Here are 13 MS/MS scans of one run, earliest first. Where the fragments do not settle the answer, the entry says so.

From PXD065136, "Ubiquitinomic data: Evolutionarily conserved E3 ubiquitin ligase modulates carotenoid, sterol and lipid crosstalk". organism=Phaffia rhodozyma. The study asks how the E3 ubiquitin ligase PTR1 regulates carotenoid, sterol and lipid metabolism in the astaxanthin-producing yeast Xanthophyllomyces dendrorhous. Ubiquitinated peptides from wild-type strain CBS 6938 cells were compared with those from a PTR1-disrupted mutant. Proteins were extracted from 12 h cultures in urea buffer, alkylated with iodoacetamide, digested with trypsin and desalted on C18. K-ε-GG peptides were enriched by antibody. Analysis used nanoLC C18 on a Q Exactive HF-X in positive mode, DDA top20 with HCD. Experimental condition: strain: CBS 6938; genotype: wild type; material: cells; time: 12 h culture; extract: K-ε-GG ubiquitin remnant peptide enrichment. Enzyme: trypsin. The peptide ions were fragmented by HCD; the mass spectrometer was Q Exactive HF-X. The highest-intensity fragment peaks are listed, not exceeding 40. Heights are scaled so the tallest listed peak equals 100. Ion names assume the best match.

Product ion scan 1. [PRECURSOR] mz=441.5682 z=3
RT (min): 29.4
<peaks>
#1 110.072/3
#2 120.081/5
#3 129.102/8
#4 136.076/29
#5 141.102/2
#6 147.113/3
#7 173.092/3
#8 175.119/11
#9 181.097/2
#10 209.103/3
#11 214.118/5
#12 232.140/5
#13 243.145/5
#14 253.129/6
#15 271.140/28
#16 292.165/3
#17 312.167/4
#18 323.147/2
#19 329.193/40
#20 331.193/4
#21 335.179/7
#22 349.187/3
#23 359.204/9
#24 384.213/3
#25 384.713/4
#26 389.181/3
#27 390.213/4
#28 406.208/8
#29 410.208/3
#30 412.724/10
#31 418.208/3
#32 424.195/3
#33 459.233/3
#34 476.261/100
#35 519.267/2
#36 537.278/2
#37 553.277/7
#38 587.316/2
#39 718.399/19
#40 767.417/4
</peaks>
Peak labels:
110.072: immonium H
175.119: y1
209.103: b2
323.147: b3
359.204: y3
519.267: b5-18
537.278: b5
587.316: y5
Plausible peptides: {"AHNITPTEVPSR selected as M+1": 0.80}

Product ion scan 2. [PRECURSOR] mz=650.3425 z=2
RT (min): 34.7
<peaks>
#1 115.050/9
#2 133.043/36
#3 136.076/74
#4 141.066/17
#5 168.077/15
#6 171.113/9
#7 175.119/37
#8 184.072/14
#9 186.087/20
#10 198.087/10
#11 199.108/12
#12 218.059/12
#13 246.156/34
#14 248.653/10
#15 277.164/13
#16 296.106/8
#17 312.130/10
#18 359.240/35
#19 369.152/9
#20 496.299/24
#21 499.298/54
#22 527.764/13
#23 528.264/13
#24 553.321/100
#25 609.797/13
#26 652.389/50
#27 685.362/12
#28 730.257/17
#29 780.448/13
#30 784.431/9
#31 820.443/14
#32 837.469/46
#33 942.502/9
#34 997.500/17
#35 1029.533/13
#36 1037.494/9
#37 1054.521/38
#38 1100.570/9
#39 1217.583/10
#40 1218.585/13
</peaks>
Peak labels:
171.113: a2
175.119: y1
199.108: b2
499.298: y4
784.431: y7
942.502: y9
1029.533: y10
1100.570: y11
Plausible peptides: {"TPASSAVADPNIR selected as M+1": 0.99}

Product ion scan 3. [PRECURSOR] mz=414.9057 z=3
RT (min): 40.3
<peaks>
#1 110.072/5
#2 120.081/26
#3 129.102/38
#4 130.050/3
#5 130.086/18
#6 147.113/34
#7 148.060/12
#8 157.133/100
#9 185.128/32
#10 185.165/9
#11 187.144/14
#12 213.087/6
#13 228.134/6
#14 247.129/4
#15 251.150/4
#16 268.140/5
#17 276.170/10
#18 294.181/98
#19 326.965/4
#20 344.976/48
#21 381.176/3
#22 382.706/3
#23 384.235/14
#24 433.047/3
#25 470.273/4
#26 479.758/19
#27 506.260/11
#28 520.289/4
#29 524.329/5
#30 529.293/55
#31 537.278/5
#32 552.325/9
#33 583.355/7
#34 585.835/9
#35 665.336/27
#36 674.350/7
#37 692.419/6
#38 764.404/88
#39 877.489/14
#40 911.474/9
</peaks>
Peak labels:
120.081: immonium F
129.102: y1-18
130.086: y1-17
147.113: y1
157.133: a2
185.128: b2
213.087: internal-PD
228.134: internal-VQ
276.170: b5-17(2+)
294.181: y2
381.176: internal-PAPD
384.235: internal-VQR
479.758: y8(2+)
506.260: y4
520.289: y9-18(2+)
529.293: y9(2+)
585.835: y10(2+)
674.350: y6
Plausible peptides: {"ALVQRPAPDFK selected as M+1": 0.99}

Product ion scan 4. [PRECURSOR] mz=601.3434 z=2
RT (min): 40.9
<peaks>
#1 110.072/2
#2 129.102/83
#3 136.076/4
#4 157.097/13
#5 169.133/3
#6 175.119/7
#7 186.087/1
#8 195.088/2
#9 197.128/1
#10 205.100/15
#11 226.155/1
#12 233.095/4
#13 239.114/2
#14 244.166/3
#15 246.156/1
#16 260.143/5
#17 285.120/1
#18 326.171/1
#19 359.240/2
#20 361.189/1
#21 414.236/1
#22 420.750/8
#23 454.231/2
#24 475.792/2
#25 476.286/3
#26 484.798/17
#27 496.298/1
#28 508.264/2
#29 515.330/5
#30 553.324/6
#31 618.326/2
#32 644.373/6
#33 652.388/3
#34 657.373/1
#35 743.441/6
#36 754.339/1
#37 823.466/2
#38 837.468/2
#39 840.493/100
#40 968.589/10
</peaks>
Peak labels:
169.133: internal-PV-28
175.119: y1
197.128: internal-PV
205.100: a2
226.155: internal-KP
233.095: b2
260.143: internal-MK
326.171: internal-PVE
361.189: b3
420.750: y7(2+)
454.231: internal-PVEQ
475.792: y8-18(2+)
476.286: y8-17(2+)
484.798: y8(2+)
515.330: y4
644.373: y5
743.441: y6
823.466: y7-17
840.493: y7
968.589: y8
Plausible peptides: {"TMKPVEQVLR selected as M+1": 0.99}

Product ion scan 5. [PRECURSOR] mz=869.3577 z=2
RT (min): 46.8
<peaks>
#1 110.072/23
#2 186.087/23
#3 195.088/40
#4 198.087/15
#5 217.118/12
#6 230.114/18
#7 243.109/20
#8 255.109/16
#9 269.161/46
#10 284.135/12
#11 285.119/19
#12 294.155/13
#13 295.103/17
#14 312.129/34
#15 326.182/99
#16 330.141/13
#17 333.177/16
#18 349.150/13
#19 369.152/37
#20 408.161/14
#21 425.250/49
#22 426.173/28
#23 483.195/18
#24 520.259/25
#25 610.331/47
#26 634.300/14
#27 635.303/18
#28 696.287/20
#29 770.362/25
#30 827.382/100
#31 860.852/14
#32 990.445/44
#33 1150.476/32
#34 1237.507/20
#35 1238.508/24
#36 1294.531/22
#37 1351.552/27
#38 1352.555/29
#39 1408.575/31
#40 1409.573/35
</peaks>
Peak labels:
110.072: immonium H
186.087: b3
195.088: internal-GH
243.109: b4
269.161: y2
294.155: internal-VGH
312.129: b5-18
326.182: y3
330.141: b5
369.152: b6-18
425.250: y4
426.173: b7-18
483.195: b8-18
610.331: y6
770.362: y7
827.382: y8
990.445: y9
1150.476: y10
1237.507: y11
1238.508: y11 M+1
1294.531: y12
1351.552: y13
1352.555: y13 M+1
1408.575: y14
1409.573: y14 M+1
Plausible peptides: {"GGAGSGGGSC(+57.02)YGC(+57.02)GQVGHL": 0.99}

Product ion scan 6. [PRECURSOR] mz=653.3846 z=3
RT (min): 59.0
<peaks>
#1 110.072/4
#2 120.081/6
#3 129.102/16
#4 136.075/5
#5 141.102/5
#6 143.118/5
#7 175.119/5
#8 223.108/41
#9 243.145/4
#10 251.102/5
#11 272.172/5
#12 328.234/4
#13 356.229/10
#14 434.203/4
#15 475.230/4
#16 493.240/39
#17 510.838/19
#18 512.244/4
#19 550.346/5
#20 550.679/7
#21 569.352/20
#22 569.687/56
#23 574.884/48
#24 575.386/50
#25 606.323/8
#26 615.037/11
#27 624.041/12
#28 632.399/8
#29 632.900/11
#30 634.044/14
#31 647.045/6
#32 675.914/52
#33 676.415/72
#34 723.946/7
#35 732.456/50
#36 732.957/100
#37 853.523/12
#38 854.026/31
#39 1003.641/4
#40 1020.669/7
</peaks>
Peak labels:
136.075: immonium Y
175.119: y1
223.108: a2
251.102: b2
272.172: y2
328.234: internal-K(+114.04)L-28
356.229: internal-K(+114.04)L
475.230: b3-18
493.240: b3
510.838: y9(2+)
569.352: y14(3+)
569.687: y14(3+) M+1
574.884: y10(2+)
575.386: y10(2+) M+1
606.323: b4
632.399: y11(2+)
632.900: y11(2+) M+1
647.045: parent-17(3+)
675.914: y12(2+)
676.415: y12(2+) M+1
723.946: y13-17(2+)
732.456: y13(2+)
732.957: y13(2+) M+1
853.523: y14(2+)
854.026: y14(2+) M+1
1003.641: y9-17
1020.669: y9
Plausible peptides: {"SYK(+114.04)LSDKPAVLLVRPR selected as M+2": 0.99}

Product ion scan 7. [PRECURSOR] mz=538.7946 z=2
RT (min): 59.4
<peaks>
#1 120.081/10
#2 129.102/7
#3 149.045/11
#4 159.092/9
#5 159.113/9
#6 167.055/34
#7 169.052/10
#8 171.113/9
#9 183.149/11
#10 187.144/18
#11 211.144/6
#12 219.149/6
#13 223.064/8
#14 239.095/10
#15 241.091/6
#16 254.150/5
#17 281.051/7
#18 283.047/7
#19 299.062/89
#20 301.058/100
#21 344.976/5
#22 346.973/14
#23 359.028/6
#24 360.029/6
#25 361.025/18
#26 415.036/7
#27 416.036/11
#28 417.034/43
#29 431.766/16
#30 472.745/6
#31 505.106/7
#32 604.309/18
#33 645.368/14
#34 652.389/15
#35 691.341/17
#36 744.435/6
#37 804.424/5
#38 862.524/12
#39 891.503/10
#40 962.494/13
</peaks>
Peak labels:
129.102: y1-18
159.092: immonium W
171.113: b2
254.150: b3-18
472.745: y9-18(2+)
604.309: y5
691.341: y6
804.424: y7
962.494: y9
Plausible peptides: {"IGTLSPWSSK selected as M+1": 0.90}

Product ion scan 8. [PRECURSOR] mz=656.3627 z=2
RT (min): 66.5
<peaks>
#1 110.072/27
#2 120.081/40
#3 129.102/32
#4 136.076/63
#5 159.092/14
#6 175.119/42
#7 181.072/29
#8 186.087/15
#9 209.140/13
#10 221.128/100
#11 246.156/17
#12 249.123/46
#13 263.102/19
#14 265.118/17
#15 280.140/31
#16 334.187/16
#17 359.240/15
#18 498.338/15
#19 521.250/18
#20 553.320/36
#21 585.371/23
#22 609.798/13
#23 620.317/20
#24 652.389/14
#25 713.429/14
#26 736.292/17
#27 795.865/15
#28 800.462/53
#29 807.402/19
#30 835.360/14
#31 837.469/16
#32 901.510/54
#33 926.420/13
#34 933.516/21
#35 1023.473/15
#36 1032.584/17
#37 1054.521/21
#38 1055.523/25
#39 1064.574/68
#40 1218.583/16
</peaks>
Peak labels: none
Plausible peptides: no reliable match

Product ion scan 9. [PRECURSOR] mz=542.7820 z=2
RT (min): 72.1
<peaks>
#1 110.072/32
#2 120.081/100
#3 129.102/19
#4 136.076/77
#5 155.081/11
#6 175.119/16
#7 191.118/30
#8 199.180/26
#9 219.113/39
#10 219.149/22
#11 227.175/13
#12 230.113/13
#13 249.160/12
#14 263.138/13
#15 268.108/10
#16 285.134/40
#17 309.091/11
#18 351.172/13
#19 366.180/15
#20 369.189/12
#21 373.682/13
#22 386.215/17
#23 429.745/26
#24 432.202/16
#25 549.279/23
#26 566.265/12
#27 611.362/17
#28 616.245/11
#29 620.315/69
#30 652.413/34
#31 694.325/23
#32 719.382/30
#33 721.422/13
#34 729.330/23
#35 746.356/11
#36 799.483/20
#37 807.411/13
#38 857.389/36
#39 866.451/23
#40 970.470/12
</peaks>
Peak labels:
120.081: immonium F
136.076: immonium Y
175.119: y1
191.118: a2
219.113: b2
366.180: b3
369.189: y3-17
386.215: y3
549.279: y4
620.315: y5
719.382: y6
866.451: y7
Plausible peptides: {"FAFVAYPNR": 0.99}

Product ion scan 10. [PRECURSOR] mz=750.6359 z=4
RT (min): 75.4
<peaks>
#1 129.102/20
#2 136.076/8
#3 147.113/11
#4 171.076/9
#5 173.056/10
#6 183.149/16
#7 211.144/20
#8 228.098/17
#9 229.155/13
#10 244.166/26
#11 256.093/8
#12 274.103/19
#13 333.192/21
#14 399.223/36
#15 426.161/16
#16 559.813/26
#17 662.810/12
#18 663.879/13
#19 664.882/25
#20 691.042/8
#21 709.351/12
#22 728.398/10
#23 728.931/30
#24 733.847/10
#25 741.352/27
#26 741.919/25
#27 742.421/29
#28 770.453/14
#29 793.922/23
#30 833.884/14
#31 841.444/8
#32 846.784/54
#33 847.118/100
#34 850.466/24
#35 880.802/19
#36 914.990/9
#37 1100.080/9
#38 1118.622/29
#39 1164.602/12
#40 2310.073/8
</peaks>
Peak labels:
129.102: y1-18
147.113: y1
173.056: b2
256.093: b3-18
274.103: b3
333.192: y2
399.223: internal-STPL
663.879: y10(2+)
728.398: y11(2+)
770.453: y6
793.922: y12(2+)
846.784: y19(3+)
847.118: y19(3+) M+1
850.466: y13(2+)
1100.080: y16(2+)
1164.602: y17(2+)
2310.073: b19-17
Plausible peptides: {"DGTSTPLEEK(+114.04)QLMEGK(+114.04)EKPQIVWK": 0.50, "DGTSTPLEEK(+114.04)QLMEGKEK(+114.04)PQIVWK": 0.35}
Same sequence; the site is what is uncertain.

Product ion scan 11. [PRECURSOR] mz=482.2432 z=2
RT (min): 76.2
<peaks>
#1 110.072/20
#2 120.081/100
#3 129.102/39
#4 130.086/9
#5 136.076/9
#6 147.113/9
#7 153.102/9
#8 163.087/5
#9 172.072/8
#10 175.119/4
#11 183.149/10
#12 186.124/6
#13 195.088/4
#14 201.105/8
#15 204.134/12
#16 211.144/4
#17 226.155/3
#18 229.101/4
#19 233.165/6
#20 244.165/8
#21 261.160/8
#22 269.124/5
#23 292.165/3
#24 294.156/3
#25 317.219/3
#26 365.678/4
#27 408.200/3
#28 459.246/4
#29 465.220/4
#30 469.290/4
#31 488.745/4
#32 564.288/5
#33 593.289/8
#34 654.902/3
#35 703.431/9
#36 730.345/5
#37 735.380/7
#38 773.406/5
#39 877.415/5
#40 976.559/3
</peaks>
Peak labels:
120.081: immonium F
129.102: y1-18
130.086: y1-17
147.113: y1
201.105: a2
226.155: y2-18
229.101: b2
244.165: y2
735.380: y6
Plausible peptides: {"PMWASFPK": 0.40}

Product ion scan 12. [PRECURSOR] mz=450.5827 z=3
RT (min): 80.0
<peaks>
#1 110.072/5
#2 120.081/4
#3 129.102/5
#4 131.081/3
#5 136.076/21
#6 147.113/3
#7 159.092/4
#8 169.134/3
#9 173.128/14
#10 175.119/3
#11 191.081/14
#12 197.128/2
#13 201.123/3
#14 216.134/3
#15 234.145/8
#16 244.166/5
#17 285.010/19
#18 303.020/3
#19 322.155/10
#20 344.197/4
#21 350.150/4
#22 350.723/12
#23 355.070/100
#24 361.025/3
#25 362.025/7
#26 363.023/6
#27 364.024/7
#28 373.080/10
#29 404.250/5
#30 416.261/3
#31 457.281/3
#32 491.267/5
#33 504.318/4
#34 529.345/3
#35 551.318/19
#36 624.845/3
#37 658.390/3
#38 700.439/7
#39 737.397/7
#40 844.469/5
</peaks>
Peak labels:
110.072: immonium H
131.081: a2
159.092: immonium W
175.119: y1
416.261: y3
491.267: y7(2+)
529.345: y4
624.845: y10(2+)
658.390: y5
844.469: y6
Plausible peptides: {"TGPLHWELLQR": 0.90}

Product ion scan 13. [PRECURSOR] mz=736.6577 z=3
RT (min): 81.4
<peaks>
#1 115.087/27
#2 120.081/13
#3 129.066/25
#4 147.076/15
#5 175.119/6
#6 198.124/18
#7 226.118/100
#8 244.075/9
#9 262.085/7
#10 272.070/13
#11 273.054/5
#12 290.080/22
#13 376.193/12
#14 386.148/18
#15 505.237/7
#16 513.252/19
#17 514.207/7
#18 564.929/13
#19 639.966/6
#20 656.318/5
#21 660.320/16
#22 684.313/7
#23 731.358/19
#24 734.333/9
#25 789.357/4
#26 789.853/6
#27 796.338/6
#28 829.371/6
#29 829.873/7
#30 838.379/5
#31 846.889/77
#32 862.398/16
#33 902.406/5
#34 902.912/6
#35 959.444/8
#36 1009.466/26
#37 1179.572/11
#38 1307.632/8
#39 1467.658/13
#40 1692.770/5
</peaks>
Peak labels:
120.081: immonium F
129.066: internal-GA
175.119: y1
198.124: internal-PQ-28
226.118: internal-PQ
262.085: a2
272.070: b2-18
290.080: b2
376.193: y3
386.148: internal-C(+57.02)PQ
505.237: y8(2+)
513.252: y4
514.207: internal-QPQC(+57.02)
639.966: y17(3+)
660.320: y5
731.358: y6
734.333: y13(2+)
789.357: y14-18(2+)
789.853: y14-17(2+)
838.379: y15-17(2+)
846.889: y15(2+)
862.398: y7
902.406: y16-17(2+)
902.912: y16-17(2+) M+1
959.444: y17(2+)
1009.466: y8
1179.572: y10
1307.632: y12
1467.658: y13
1692.770: y15
Plausible peptides: {"EC(+57.02)PQPQC(+57.02)GAGIFMAFHSNR selected as M+1": 0.99}